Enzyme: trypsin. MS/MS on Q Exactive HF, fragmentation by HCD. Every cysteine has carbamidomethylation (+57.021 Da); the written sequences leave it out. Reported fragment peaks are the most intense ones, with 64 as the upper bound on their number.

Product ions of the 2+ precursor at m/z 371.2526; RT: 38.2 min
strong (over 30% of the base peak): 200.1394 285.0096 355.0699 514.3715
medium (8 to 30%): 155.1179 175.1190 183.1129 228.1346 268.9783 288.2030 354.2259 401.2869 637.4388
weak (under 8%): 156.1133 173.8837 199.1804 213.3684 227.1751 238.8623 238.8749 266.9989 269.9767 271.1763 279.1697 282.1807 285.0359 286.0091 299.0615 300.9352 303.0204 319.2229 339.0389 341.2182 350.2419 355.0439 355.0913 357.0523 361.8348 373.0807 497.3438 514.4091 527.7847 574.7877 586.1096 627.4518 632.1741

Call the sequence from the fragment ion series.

A neutral mass of 740.491 Da follows from the precursor at m/z 371.2526 with charge 2+.

y series, reading in from the C-terminus, initial value water plus a proton (19.018):
y1 175.1190: +156.1012 = R
y2 288.2030: +113.0840 = L/I
y3 401.2869: +113.0839 = L/I
y4 514.3715: +113.0846 = L/I
y5 627.4518: +113.0803 = L/I
From the last y ion to the whole peptide (MH+): 114.05 = a mass that would fit N, or G + G

For the b series, read from the N-terminus and start from a proton (1.007):
b? 228.1346: +227.1273 = a gap that could be A + R, or L/I + N, or Q + V
b? 341.2182: +113.0836 = L/I
The last b ion falls 382.27 short of MH+ minus water, which corresponds to an open gap

So far the sequence reads (114.05 Da)LLLLR, with masses in place of the unread parts. I and L are not distinguished.

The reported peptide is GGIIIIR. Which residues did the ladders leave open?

Gap 114.05 -> GG (114.043)
The whole peptide comes to 740.491 Da, against 740.491 measured.

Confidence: good
Alternative assignments: GIGLLLR (speculative)
What each peak is under the best match: 514.3715 (y4), 200.1394 (a3), 401.2869 (y3), 175.1190 (y1), 288.2030 (y2), 228.1346 (b3), 271.1763 (y2-NH3), 199.1804 (int(II-CO)), 227.1751 (int(II)), 497.3438 (y4-NH3), 341.2182 (b4), 627.4518 (y5)